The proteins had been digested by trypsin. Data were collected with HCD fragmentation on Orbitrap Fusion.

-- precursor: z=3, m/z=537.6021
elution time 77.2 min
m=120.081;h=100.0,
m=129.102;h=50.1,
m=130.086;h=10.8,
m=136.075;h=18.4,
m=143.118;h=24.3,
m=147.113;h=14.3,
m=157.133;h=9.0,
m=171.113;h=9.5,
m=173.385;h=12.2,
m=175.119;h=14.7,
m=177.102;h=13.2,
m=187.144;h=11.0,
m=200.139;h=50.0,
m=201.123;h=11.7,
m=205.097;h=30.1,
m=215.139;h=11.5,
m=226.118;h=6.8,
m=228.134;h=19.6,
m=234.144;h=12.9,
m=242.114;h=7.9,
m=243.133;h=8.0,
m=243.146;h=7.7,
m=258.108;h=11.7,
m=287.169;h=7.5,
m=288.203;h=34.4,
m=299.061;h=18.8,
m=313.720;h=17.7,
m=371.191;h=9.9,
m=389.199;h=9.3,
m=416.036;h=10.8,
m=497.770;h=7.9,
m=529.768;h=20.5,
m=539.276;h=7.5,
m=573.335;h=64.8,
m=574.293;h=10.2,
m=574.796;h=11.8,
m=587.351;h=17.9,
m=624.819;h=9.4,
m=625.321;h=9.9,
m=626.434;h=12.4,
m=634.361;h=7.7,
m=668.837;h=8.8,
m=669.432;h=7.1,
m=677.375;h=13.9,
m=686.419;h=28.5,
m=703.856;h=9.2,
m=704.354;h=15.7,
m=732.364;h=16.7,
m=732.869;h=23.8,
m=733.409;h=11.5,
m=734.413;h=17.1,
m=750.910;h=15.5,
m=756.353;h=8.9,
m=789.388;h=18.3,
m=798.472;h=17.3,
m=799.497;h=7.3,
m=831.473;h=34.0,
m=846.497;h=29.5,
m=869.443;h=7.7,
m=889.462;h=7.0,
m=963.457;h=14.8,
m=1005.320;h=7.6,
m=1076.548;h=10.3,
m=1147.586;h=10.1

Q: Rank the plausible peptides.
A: FGASTALEDEKDLSK, 0.99

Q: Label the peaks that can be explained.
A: {"147.11": "y1", "234.14": "y2", "963.46": "y8", "1076.55": "y9", "1147.59": "y10", "574.29": "y10++", "624.82": "y11++", "703.86": "y13++", "732.36": "y14++", "205.10": "b2", "129.10": "y1-H2O", "130.09": "y1-NH3", "287.17": "y5-NH3++", "529.77": "y9-H2O++", "177.10": "a2", "120.08": "Imm-F", "574.80": "y10++ M+1", "625.32": "y11++ M+1", "704.35": "y13++ M+1", "732.87": "y14++ M+1"}

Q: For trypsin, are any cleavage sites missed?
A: 1; cleavage was missed after K11.

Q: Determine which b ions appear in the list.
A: b2.

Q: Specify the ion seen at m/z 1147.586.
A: At m/z 1147.586: y10, corresponding to the last 10 residues (ALEDEKDLSK), charge 1+.